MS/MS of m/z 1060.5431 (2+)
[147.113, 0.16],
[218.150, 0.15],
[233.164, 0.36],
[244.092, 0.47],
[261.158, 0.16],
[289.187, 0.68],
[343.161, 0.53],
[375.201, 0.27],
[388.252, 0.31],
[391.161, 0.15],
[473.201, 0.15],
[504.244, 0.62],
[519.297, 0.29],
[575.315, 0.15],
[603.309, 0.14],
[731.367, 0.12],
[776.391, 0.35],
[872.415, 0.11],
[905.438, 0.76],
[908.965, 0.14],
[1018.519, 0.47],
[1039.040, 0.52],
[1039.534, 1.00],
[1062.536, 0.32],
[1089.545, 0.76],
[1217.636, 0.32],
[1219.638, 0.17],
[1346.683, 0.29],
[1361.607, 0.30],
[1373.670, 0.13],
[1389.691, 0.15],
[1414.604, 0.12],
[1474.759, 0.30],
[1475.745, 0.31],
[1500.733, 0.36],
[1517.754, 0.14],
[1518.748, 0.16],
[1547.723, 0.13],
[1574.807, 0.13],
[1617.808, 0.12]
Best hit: LFNEVQEK[+43.0058]AIEEQMVAAK
How sure: 99%
PTMs: carbamylation on K8 | Monoisotopic mass: 2119.0620 Da | Precursor mass error: +4.6 ppm | Intensity explained: 63% | Protein match: RNA cytidine acetyltransferase (NAT10, Q9H0A0) | Species: Homo sapiens | Precursor neutral mass: 2119.072 Da | Residues whose order the peaks leave open: L1-F2, E7-K8, E12-Q13
Annotation:
905.438,y8
1089.545,y10
289.187,y3
504.244,b4
343.161,internal NEV
244.092,internal NE
1018.519,y9
1500.733,y13-NH3
233.164,a2
776.391,y7
388.252,y4
519.297,y5
375.201,b3
1518.748,y13 M+1
147.113,y1
261.158,b2
218.150,y2
575.315,a5
1389.691,y12
391.161,internal FNE
603.309,b5
1517.754,y13
731.367,b6

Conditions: The sample under study is from Homo sapiens. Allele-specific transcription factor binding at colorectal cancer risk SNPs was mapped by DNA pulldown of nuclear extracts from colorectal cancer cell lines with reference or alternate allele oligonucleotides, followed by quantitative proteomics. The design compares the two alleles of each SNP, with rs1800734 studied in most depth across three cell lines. The sample: strain: LoVo. Proteins were subjected to digestion with trypsin. Fragmentation type: HCD.